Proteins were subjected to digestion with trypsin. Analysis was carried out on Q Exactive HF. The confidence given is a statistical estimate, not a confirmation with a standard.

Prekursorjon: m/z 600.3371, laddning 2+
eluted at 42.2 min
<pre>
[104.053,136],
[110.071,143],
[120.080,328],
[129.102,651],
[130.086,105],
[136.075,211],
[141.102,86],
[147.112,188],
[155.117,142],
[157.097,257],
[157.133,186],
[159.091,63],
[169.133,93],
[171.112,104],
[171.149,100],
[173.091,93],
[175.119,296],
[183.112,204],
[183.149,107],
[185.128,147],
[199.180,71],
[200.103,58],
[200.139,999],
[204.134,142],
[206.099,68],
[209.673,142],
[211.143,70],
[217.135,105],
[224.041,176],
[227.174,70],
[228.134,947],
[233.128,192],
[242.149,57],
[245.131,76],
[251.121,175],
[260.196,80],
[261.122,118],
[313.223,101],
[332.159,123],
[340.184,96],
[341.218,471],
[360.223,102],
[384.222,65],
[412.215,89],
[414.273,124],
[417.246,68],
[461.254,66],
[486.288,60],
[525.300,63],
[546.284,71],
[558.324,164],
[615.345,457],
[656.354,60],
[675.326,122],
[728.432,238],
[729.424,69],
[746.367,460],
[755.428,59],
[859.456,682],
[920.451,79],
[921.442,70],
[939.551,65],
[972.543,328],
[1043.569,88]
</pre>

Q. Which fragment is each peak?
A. 175.12: y(1) | 417.25: y(3) | 546.28: y(4) | 675.33: y(5) | 746.37: y(6) | 859.46: y(7) | 972.54: y(8) | 1043.57: y(9) | 157.10: b(2) | 228.13: b(3) | 341.22: b(4) | 129.10: a(2) | 200.14: a(3) | 313.22: a(4) | 157.13: AI-CO internal | 171.11: VA internal | 185.13: AI internal | 199.18: IL-CO internal | 227.17: IL internal

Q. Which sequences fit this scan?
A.
  GVAILAEEIER 99%

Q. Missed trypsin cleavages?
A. There are none.

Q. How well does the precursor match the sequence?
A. That is an error of +3.2 ppm, since the calculated m/z is 600.3352.